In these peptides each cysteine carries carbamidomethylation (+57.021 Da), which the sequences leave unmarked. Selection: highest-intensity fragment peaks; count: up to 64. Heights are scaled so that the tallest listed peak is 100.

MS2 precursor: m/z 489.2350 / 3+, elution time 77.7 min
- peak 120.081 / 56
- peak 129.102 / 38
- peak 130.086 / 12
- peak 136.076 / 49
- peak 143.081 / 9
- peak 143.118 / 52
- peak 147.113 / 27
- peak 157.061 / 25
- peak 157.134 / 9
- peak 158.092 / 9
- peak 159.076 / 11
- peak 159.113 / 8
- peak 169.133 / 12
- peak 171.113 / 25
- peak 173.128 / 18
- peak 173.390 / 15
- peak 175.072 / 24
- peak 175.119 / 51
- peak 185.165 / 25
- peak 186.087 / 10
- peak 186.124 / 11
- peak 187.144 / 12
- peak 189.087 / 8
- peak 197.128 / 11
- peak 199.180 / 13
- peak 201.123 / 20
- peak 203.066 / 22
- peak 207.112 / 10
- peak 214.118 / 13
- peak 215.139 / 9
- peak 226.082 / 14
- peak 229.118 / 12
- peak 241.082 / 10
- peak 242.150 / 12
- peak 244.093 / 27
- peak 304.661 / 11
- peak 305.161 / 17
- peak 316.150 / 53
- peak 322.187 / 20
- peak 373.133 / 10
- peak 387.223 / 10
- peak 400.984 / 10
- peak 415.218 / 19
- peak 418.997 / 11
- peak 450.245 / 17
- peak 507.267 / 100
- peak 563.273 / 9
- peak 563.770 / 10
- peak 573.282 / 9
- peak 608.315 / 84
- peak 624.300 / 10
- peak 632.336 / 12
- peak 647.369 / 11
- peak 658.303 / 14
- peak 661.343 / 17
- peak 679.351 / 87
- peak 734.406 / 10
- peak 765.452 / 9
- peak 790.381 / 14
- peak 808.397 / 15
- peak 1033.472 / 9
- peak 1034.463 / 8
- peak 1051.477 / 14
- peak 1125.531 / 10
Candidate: SDLVNEEATGQFR (0.99)
Modified residues: none; Elemental formula: C61H96N18O24; Theoretical neutral mass: 1464.6845 Da; Intensity explained: 60%; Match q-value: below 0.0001; Stretches of unproven order: S1-D2, N5-E6
Assigned peaks:
- peak 120.081 / 56 Imm-F
- peak 129.102 / 38 n/a
- peak 130.086 / 12 n/a
- peak 136.076 / 49 n/a
- peak 143.081 / 9 n/a
- peak 143.118 / 52 n/a
- peak 147.113 / 27 n/a
- peak 157.061 / 25 n/a
- peak 157.134 / 9 n/a
- peak 158.092 / 9 y1-NH3+
- peak 159.076 / 11 TG internal
- peak 159.113 / 8 n/a
- peak 169.133 / 12 n/a
- peak 171.113 / 25 n/a
- peak 173.128 / 18 n/a
- peak 173.390 / 15 n/a
- peak 175.072 / 24 a2+
- peak 175.119 / 51 y1+
- peak 185.165 / 25 n/a
- peak 186.087 / 10 GQ internal
- peak 186.124 / 11 VN-CO internal
- peak 187.144 / 12 n/a
- peak 189.087 / 8 n/a
- peak 197.128 / 11 n/a
- peak 199.180 / 13 n/a
- peak 201.123 / 20 DL-CO internal
- peak 203.066 / 22 b2+
- peak 207.112 / 10 n/a
- peak 214.118 / 13 VN internal
- peak 215.139 / 9 n/a
- peak 226.082 / 14 NE-H2O internal
- peak 229.118 / 12 DL internal
- peak 241.082 / 10 n/a
- peak 242.150 / 12 n/a
- peak 244.093 / 27 NE internal
- peak 304.661 / 11 y5++
- peak 305.161 / 17 y2-NH3+
- peak 316.150 / 53 b3+
- peak 322.187 / 20 y2+
- peak 373.133 / 10 NEE internal
- peak 387.223 / 10 a4+
- peak 400.984 / 10 n/a
- peak 415.218 / 19 b4+
- peak 418.997 / 11 n/a
- peak 450.245 / 17 y3+
- peak 507.267 / 100 y4+
- peak 563.273 / 9 n/a
- peak 563.770 / 10 n/a
- peak 573.282 / 9 n/a
- peak 608.315 / 84 y5+
- peak 624.300 / 10 n/a
- peak 632.336 / 12 n/a
- peak 647.369 / 11 n/a
- peak 658.303 / 14 b6+
- peak 661.343 / 17 y6-H2O+
- peak 679.351 / 87 y6+
- peak 734.406 / 10 n/a
- peak 765.452 / 9 n/a
- peak 790.381 / 14 y7-H2O+
- peak 808.397 / 15 y7+
- peak 1033.472 / 9 y9-H2O+
- peak 1034.463 / 8 n/a
- peak 1051.477 / 14 y9+
- peak 1125.531 / 10 n/a

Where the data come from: Experimental condition: organism: human gut microbiota; material: fecal microbes (stool). Digested with trypsin. For these measurements the instrument was Orbitrap Fusion and fragmentation was done by HCD.